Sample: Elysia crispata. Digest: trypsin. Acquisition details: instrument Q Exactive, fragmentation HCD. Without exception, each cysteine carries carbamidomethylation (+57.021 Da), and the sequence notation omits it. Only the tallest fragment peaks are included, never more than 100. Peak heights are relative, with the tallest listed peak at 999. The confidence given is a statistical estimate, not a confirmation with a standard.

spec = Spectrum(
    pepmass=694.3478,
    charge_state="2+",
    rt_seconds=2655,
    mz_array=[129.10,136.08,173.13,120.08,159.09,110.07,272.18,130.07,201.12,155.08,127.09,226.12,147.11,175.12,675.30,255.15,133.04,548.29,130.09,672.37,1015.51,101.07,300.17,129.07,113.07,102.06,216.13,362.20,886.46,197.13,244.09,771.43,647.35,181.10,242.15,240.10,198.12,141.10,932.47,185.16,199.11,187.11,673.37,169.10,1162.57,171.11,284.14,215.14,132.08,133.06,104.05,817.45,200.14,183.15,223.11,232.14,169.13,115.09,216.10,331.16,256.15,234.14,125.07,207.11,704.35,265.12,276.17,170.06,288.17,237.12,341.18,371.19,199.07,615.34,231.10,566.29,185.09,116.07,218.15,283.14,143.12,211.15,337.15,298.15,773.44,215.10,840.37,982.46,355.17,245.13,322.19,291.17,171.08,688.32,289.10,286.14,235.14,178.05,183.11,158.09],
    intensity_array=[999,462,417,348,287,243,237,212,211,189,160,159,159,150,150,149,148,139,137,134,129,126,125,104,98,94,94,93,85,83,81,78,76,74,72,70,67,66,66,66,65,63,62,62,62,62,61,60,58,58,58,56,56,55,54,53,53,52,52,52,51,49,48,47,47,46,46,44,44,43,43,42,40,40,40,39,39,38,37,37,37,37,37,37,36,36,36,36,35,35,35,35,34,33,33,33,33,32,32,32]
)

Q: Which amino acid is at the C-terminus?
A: R, that is, arginine.

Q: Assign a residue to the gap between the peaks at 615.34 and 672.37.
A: Difference 57.03, in line with glycine (G) (residue mass 57.02).

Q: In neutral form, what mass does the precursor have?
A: Multiplying (m/z − 1.00728) by 2 gives a neutral mass of 1386.681 Da.

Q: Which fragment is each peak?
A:
175.12 → y1 +R
276.17 → y2 +T
615.34 → y5 +PLE
672.37 → y6 +G
771.43 → y7 +V
886.46 → y8 +D
1015.51 → y9 +E
1162.57 → y10 +F
155.08 → b2 +GP
226.12 → b3 +A
158.09 → y1-NH3
355.17 → b4-H2O
127.09 → a2
198.12 → a3
102.06 → immonium E
120.08 → immonium F

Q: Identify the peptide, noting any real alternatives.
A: GPAFEDVGPLETR [99%]

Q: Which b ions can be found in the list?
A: b2 and b3.

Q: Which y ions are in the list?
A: y1, y2, y5, y6, y7, y8, y9 and y10.